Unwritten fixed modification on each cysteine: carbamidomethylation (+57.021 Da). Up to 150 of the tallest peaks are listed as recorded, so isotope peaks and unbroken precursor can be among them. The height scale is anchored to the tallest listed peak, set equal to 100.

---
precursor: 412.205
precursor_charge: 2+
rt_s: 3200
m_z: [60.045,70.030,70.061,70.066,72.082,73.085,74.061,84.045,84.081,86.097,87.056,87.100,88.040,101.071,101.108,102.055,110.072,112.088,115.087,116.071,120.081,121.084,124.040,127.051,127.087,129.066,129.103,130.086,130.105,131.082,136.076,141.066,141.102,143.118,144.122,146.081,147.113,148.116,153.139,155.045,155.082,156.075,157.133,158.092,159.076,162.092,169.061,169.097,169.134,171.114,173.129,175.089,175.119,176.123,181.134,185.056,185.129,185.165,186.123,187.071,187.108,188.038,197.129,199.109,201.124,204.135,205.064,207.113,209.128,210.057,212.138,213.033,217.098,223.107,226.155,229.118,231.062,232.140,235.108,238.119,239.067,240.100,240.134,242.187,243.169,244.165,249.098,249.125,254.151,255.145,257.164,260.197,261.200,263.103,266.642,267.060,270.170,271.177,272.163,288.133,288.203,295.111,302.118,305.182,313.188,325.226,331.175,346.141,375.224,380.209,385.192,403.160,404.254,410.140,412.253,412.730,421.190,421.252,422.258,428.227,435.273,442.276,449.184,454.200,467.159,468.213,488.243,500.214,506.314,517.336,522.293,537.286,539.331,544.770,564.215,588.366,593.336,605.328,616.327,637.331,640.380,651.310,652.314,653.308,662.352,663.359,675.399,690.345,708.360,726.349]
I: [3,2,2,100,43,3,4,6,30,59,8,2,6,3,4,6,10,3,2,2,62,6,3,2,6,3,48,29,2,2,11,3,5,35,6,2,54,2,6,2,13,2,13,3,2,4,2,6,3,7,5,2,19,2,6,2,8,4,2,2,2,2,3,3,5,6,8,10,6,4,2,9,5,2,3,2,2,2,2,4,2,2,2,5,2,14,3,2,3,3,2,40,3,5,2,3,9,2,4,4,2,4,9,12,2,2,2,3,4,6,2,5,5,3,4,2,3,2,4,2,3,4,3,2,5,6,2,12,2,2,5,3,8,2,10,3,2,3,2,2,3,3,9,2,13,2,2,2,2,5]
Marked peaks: imm. P at 70.066, imm. F at 120.081, imm. L/I at 86.097, y1 at 147.113, y1-H2O at 129.103, y2 at 260.197, imm. K-NH3 at 84.081, y1-NH3 at 130.086, y6-CH4SO at 662.352, b2 at 155.082, b5-CH4SO at 500.214, b5 at 564.215, b3 at 302.118, internal-GM(ox) at 205.064, a2 at 127.087, imm. D at 88.040, imm. F iso1 at 121.084, p-CH4SO^2+ at 380.209, y2-H2O at 242.187, internal-DL-CO at 201.124, internal-FD at 263.103, y6 at 726.349, y4 at 522.293, internal-GM(ox)FD at 467.159, y3 at 375.224, imm. K at 101.108, b3-CH4SO at 238.119, internal-M(ox)F at 295.111, b4 at 449.184, y5-CH4SO at 605.328, y2 iso1 at 261.200, a4 at 421.190, internal-M(ox)FD at 410.140, internal-FD-CO at 235.108, imm. L/I iso1 at 87.100, y2-NH3 at 243.169, y1 iso1 at 148.116, internal-DL at 229.118, y6-CH4SO iso1 at 663.359, y1-H2O iso1 at 130.105
Candidate sequences:
1. PGM(ox)FDLK - 0.99
Modified residues: oxidation on M3
Chemical formula: C37H58N8O11S
Monoisotopic mass: 822.3946 Da
Matched intensity: 54%
Protein: Acyl-CoA-binding protein homolog 1 (acbp-1, O01805)
Protein positions: 44-50
Residues the ladder does not order: none

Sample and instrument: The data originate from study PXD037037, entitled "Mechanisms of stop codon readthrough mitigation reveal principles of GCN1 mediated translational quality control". The study's record names Caenorhabditis elegans and Homo sapiens. The protease here was trypsin. Acquisition details: instrument Q Exactive HF, fragmentation HCD.